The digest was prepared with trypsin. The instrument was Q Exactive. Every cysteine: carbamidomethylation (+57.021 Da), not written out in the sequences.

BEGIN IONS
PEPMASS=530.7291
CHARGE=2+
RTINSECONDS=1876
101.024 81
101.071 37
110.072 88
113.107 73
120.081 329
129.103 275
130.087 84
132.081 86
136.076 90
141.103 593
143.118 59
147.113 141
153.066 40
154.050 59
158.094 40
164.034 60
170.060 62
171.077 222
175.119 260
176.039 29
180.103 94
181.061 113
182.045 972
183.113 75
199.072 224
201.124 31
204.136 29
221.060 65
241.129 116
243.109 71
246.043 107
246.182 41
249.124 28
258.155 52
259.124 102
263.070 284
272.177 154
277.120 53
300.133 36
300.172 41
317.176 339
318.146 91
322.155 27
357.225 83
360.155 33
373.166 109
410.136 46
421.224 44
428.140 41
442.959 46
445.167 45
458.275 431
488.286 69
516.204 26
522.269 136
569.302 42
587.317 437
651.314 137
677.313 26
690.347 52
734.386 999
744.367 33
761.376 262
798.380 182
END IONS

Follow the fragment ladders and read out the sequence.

Converting the precursor at m/z 530.7291 (2+) to neutral mass gives 1059.444 Da.

y ladder from the C-terminus, baseline water + proton = 19.018:
y1 175.119: +156.101 = R
y2 322.155: +147.036 = M(+15.99)
y3 421.224: +99.069 = V
y4 522.269: +101.045 = T
y5 651.314: +129.045 = E
y6 798.380: +147.066 = F
Intact peptide (MH+) less the final y ion: 262.07 = a gap that may be D + M(+15.99), or M + M (this step gives no order)

With a proton (1.007) as the starting point, the b ladder from the N-terminus reads:
b2 263.070: +262.063 = a gap that may be D + M(+15.99), or M + M (this step gives no order)
b3 410.136: +147.066 = F

The steps fix <gap 262.063>FETVM(ox)R, where a mass stands for residues that they leave open.

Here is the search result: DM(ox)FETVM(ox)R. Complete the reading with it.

Gap 262.063 -> DM(ox) (262.062)
The whole peptide comes to 1059.437 Da, against 1059.444 measured.

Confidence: near certain, 99%
Identified fragments: 175.119 = y1; 322.155 = y2; 421.224 = y3; 522.269 = y4; 651.314 = y5; 798.380 = y6; 263.070 = b2; 410.136 = b3; 158.094 = y1-NH3; 258.155 = y2-CH4SO; 357.225 = y3-CH4SO; 458.275 = y4-CH4SO; 587.317 = y5-CH4SO; 734.386 = y6-CH4SO; 199.072 = b2-CH4SO; 120.081 = F immonium